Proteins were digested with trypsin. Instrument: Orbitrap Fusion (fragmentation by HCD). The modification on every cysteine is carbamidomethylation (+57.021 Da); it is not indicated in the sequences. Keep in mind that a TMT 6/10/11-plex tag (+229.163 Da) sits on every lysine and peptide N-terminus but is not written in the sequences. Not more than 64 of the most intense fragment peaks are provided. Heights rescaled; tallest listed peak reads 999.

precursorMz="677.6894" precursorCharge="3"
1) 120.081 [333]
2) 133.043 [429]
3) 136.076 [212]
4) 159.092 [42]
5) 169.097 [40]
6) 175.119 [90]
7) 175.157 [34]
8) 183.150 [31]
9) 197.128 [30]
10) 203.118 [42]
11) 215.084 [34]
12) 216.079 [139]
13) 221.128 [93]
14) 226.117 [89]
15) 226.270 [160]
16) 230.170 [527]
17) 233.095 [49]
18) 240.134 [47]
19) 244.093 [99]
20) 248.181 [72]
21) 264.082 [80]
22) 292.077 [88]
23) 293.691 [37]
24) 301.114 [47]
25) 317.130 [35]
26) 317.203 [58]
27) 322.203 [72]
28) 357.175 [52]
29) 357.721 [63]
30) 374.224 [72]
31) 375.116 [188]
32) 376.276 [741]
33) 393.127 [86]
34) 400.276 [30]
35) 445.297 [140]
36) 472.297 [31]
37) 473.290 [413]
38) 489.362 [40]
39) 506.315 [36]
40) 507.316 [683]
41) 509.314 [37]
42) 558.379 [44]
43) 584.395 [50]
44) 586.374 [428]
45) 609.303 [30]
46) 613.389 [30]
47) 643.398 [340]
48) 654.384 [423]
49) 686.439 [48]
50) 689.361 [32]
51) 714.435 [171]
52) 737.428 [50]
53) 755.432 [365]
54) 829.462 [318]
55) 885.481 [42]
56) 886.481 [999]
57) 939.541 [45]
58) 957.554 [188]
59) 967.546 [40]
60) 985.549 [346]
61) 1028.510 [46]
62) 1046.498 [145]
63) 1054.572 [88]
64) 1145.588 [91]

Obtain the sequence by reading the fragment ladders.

Precursor at m/z 677.6894 and 3+, hence neutral mass 2030.046 Da.

Stepping through the y ions from the C-terminus, beginning from water plus a proton (19.018):
y1 376.276: +357.258 = K(+229.16)
y2 507.316: +131.040 = M
y3 654.384: +147.068 = F
y4 755.432: +101.048 = T
y6 1046.498: +291.066 = a gap (could be C(+57.02) + M, in either order)
End of the y ladder to MH+: 984.56 = a stretch that the mass alone does not identify

b-ion series, N-terminus onward, starting at 1.007 (a proton):
b1 317.203: +316.196 = S with the terminal +229.16
b2 374.224: +57.021 = G
b3 473.290: +99.066 = V
b4 586.374: +113.084 = L/I
b5 643.398: +57.024 = G
b6 714.435: +71.037 = A
b7 829.462: +115.027 = D
b8 886.481: +57.019 = G
b9 985.549: +99.068 = V
b10 1145.588: +160.039 = C(+57.02)

b 1145.588 plus y 755.432 differs from the neutral mass plus two protons by 131.04 = M

The peptide SGVLGADGVCMTFMK is the match, with a theoretical mass of 2030.040 Da. The mass differences alone cannot distinguish L from I.

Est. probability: 0.99
Ion assignments: 120.081 is immonium F | 133.043 is immonium C(cam) | 215.084 is internal-MT-H2O | 230.170 is whole tag | 233.095 is internal-MT | 244.093 is internal-GAD | 264.082 is internal-CM-CO | 292.077 is internal-CM | 301.114 is internal-GADG | 317.130 is internal-GVC | 317.203 is b1 | 357.175 is internal-LGAD | 374.224 is b2 | 375.116 is internal-CMT-H2O | 376.276 is y1 | 393.127 is internal-CMT | 445.297 is a3 | 473.290 is b3 | 507.316 is y2 | 558.379 is a4 | 586.374 is b4 | 643.398 is b5 | 654.384 is y3 | 686.439 is a6 | 714.435 is b6 | 737.428 is y4-H2O | 755.432 is y4 | 829.462 is b7 | 886.481 is b8 | 957.554 is a9 | 967.546 is b9-H2O | 985.549 is b9 | 1046.498 is y6 | 1145.588 is b10